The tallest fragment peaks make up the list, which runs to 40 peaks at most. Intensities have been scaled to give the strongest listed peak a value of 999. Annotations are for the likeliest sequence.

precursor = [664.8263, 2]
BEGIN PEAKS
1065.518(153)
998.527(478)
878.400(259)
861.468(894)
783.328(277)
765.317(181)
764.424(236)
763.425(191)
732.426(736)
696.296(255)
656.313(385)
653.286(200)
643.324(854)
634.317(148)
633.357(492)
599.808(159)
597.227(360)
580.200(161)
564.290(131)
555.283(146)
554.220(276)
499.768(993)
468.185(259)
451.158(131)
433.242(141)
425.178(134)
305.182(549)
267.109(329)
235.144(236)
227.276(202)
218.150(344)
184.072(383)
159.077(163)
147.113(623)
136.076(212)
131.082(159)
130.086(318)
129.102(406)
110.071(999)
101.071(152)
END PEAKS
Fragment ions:
mz,ion
147.11,y1
218.15,y2
305.18,y3
433.24,y4
633.36,y6
732.43,y7
861.47,y8
998.53,y9
499.77,y9^2+
564.29,y10^2+
599.81,y11^2+
468.19,b4
597.23,b5
696.30,b6
783.33,b7
129.10,y1-18
130.09,y1-17
555.28,y10-18^2+
184.07,b2-18
765.32,b7-18
878.40,b8-18
656.31,p-17^2+
131.08,int(SA-28)
159.08,int(SA)
267.11,int(EH)
101.07,imm(Q)
110.07,imm(H)
Top candidate: (carb)-SAEHEVSLQSAK
Probability: 90%
Chemical formula: C54H89N17O22
Theoretical neutral mass: 1327.6368 Da
Precursor mass error: +0.9 ppm
Bonds covered: 11 of 11
Observed mass: 1327.638 Da

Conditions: Proteins were digested with trypsin. Fragmentation: HCD.